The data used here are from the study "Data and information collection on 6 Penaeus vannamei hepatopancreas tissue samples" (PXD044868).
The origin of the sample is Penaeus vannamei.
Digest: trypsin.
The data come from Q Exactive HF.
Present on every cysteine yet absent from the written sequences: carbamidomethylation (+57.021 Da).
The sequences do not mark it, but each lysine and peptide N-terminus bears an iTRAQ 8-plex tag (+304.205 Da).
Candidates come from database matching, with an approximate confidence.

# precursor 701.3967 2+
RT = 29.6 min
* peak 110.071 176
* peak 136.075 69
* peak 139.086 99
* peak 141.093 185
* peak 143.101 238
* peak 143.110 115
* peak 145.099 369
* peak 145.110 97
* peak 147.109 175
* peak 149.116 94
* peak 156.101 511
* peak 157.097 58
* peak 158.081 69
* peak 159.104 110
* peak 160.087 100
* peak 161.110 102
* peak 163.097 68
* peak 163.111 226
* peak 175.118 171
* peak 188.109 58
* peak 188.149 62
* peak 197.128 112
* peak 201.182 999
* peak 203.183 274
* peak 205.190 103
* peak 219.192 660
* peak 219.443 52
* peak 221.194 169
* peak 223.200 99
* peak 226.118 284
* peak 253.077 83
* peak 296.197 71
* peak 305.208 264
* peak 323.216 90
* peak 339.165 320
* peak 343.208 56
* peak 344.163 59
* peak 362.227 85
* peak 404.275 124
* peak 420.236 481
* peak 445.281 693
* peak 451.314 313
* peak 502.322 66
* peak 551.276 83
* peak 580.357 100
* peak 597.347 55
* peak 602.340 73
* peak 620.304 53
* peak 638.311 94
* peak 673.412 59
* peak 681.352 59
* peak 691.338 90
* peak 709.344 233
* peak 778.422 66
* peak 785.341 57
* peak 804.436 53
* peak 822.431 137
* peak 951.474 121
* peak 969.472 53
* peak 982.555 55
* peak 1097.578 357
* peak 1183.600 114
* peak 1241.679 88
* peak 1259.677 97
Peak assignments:
  451.314 y1 +K
  580.357 y2 +E
  982.555 y6
  420.236 b1 +D
  551.276 b2 +M
  638.311 b3 +S
  709.344 b4 +A
  822.431 b5 +I
  951.474 b6 +E
  620.304 b3-H2O
  691.338 b4-H2O
  681.352 a4
  305.208 intact tag
Possible peptides:
1) DMSAIEK | 0.99
Theoretical neutral mass: 1400.7795 Da
Mass error: -0.4 ppm
Intensity explained: 19%
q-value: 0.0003
Precursor neutral mass: 1400.779 Da